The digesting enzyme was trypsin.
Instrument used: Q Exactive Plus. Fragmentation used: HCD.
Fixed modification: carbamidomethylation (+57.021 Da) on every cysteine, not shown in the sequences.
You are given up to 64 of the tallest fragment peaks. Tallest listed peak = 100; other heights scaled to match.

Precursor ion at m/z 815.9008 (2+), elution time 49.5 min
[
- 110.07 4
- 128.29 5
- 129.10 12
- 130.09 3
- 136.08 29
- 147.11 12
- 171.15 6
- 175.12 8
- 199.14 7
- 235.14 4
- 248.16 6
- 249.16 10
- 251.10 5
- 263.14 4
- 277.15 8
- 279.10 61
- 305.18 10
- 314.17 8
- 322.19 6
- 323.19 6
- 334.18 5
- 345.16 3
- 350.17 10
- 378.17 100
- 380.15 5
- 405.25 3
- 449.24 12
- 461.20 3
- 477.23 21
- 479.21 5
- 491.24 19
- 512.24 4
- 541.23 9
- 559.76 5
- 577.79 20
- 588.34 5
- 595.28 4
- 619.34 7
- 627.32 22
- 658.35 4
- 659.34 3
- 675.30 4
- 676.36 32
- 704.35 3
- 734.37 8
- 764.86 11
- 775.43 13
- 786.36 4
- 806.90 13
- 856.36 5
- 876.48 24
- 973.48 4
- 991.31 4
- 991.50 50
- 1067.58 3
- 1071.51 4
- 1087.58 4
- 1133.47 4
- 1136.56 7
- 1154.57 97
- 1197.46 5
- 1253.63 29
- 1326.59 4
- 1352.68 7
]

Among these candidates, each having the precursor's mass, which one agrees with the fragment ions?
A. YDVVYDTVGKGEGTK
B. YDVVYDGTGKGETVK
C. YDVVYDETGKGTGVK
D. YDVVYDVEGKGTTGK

A

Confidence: 0.99
Labelled peaks: y1-18 = 129.10, y1-17 = 130.09, Imm-Y = 136.08, y1 = 147.11, int. VV-28 = 171.15, int. VV = 199.14, int. VY-28 = 235.14, y2 = 248.16, a2 = 251.10, int. VY = 263.14, b2 = 279.10, y3 = 305.18, int. DVV = 314.17, a3 = 350.17, b3 = 378.17, int. YDT = 380.15, a4 = 449.24, b4 = 477.23, int. VYDT = 479.21, y5 = 491.24, y11^2+ = 577.79, y6 = 619.34, y12^2+ = 627.32, y7-18 = 658.35, y7-17 = 659.34, y7 = 676.36, y14^2+ = 734.37, y8 = 775.43, b7 = 856.36, y9 = 876.48, y10-18 = 973.48, y10 = 991.50, y11-18 = 1136.56, y11 = 1154.57, y12 = 1253.63